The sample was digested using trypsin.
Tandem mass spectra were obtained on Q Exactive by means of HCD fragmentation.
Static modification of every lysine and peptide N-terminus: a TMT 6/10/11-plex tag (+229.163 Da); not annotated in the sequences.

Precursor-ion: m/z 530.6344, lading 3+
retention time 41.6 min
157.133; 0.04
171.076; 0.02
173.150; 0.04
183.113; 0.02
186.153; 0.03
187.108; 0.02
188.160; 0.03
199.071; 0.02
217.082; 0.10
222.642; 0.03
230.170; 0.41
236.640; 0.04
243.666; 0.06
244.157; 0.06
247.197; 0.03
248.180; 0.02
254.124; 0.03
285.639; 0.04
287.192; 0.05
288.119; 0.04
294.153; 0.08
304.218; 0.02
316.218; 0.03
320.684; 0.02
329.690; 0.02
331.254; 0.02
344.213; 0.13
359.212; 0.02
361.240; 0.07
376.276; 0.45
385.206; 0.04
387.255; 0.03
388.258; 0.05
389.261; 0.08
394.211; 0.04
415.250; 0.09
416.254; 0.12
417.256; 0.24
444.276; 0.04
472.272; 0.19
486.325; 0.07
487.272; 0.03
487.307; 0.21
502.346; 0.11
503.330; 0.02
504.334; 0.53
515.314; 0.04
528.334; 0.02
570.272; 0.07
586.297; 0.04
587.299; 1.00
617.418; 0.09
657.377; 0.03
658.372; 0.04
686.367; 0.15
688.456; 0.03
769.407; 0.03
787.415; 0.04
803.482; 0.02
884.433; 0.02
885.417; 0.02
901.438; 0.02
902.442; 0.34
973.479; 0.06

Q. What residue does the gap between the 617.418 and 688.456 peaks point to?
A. It works out to 71.038, which fits alanine (A) (residue mass 71.037).

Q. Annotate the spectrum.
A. int. TD-18 199.071 | int. TD 217.082 | tag ion 230.170 | y2-17^2 244.157 | int. TDA 288.119 | a1 316.218 | b1 344.213 | y1 376.276 | a2 444.276 | b2 472.272 | y2-18 486.325 | y2-17 487.307 | y2 504.334 | b3-17 570.272 | b3 587.299 | y3 617.418 | a4 658.372 | b4 686.367 | y4 688.456 | b5-18 769.407 | b5 787.415 | y5 803.482 | b6-18 884.433 | b6-17 885.417 | b6 902.442 | b7 973.479

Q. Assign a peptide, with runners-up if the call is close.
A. {"NQDVTDAIQK": "99%"}

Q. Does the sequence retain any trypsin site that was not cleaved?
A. None.

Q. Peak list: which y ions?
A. y1, y2, y3, y4 and y5.